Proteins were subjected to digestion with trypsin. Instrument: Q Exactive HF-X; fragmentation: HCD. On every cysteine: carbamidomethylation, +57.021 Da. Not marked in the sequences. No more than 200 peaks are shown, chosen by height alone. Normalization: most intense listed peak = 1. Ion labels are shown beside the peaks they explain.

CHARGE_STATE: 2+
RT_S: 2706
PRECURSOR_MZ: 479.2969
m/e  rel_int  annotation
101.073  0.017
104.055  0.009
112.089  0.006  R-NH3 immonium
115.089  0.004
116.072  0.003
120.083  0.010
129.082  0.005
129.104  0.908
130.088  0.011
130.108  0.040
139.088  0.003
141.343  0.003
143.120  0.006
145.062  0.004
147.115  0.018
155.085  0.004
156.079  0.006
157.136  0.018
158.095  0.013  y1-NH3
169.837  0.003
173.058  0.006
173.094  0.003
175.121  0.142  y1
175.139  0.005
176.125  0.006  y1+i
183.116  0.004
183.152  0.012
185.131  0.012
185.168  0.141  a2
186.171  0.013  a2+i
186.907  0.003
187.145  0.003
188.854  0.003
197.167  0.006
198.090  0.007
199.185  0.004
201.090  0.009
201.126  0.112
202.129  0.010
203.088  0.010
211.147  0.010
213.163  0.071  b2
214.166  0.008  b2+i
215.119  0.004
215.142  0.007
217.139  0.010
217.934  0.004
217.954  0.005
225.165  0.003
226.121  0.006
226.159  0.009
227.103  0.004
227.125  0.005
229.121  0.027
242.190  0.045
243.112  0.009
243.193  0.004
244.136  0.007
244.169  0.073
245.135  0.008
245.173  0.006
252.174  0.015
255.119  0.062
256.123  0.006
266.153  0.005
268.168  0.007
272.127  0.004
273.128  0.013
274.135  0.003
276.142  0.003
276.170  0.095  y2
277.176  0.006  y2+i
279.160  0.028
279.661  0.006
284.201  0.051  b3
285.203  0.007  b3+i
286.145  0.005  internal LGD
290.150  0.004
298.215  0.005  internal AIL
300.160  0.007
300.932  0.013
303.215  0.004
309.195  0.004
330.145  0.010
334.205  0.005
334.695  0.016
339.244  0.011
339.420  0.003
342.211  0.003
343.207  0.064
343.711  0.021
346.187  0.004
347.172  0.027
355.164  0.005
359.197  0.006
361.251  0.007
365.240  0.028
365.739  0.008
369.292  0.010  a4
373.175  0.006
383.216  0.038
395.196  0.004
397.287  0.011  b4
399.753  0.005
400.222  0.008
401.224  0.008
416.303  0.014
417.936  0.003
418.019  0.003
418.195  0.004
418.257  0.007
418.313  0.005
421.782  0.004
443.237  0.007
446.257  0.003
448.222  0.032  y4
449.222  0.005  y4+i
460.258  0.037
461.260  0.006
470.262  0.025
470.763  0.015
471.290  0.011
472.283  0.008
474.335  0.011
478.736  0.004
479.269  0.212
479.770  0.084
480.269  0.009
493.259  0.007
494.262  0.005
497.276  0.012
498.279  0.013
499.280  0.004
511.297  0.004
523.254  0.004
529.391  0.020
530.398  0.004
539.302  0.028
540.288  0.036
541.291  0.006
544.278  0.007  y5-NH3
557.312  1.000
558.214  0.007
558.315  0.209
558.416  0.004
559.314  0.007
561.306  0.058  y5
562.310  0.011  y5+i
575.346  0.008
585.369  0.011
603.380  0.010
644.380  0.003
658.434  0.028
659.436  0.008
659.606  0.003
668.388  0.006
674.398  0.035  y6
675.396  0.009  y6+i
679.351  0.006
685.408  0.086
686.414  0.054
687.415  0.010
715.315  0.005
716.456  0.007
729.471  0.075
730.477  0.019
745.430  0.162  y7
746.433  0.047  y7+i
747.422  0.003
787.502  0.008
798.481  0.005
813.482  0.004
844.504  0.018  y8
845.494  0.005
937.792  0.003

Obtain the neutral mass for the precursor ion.
Result 956.579 Da; calc: (m/z − 1.00728) × 2.

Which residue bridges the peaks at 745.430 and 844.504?
The peaks are 99.074 apart, matching valine (V) with residue mass 99.068.

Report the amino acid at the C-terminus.
Arginine [R].

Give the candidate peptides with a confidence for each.
- IVAILGDTR [0.99]

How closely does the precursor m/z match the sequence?
A theoretical m/z of 479.2900 puts the error at +14.4 ppm.

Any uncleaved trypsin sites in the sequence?
None present.

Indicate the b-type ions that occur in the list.
b2, b3 and b4.